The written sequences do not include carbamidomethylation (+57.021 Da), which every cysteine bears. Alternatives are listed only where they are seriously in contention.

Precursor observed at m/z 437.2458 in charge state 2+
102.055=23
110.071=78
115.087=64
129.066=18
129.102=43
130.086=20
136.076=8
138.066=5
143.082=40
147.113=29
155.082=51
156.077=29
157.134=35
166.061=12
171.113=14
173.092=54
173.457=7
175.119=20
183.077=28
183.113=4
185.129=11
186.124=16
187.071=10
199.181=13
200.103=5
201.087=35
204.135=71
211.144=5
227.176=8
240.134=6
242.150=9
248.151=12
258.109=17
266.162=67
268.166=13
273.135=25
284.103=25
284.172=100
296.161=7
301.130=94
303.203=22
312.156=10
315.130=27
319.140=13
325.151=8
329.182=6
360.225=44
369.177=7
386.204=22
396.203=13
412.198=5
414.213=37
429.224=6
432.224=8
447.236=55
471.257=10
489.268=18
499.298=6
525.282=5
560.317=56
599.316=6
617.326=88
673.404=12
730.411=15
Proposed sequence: EAILYHK (99%)
Modified residues: none
Molecular formula: C41H64N10O11
Theoretical neutral mass: 872.4756 Da
Precursor mass error: +1.7 ppm
Cleavages seen: 5 of 6
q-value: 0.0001
Taxon: Fusobacterium nucleatum
Precursor neutral mass: 872.477 Da
Order not shown by the fragments: E1-A2
Peak annotations:
284.172: y2
110.071: imm. H
266.162: y2-H2O
560.317: y4
447.236: y3
173.092: a2
129.102: y1-H2O
414.213: LYH internal
201.087: b2
147.113: y1
183.077: b2-H2O
102.055: a1
130.086: y1-NH3
673.404: y5
136.076: imm. Y
296.161: b3-H2O
429.224: y3-H2O

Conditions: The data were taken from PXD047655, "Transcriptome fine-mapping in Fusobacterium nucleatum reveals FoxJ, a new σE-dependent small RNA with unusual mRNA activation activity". Sample organism: Fusobacterium nucleatum subsp. nucleatum ATCC 23726. Recorded for this sample: strain: ATCC 23726; material: cells; genome: NZ_CP028109.1. For digestion, trypsin was used. Instrument: Orbitrap Fusion (fragmentation by HCD).